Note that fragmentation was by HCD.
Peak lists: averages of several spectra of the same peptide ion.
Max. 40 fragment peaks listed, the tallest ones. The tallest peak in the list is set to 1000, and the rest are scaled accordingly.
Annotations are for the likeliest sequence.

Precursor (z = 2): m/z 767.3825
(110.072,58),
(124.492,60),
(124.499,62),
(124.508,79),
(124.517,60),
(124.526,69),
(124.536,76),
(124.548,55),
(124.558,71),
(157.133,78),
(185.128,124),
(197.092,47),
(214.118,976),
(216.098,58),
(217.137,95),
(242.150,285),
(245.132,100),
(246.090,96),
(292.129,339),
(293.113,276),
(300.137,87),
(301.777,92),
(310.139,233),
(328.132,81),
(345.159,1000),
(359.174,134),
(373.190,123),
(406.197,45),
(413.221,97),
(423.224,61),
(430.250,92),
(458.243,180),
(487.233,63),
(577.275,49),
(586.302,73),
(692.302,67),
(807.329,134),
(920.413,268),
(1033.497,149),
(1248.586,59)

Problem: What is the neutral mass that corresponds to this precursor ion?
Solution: A neutral mass of 1532.750 Da follows from (m/z − 1.00728) × 2.

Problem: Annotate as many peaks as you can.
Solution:
y8: 920.41
y9: 1033.50
y7: 807.33
b2: 185.13
a2: 157.13
y6: 692.30
y11: 1248.59
y5: 577.28

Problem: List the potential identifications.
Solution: IATSQILDDEMAAR
Confidence: 99%
Lower-ranked matches: none in contention

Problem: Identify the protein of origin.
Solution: Bifunctional adenosylcobalamin biosynthesis protein CobU (cobU, P0AE76), residues 30 to 43.

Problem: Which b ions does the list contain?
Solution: b2.

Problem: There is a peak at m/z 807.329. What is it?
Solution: m/z 807.329 is y7: the last 7 residues (DDEMAAR), charge 1+.

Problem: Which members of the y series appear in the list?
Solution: y5, y6, y7, y8, y9 and y11.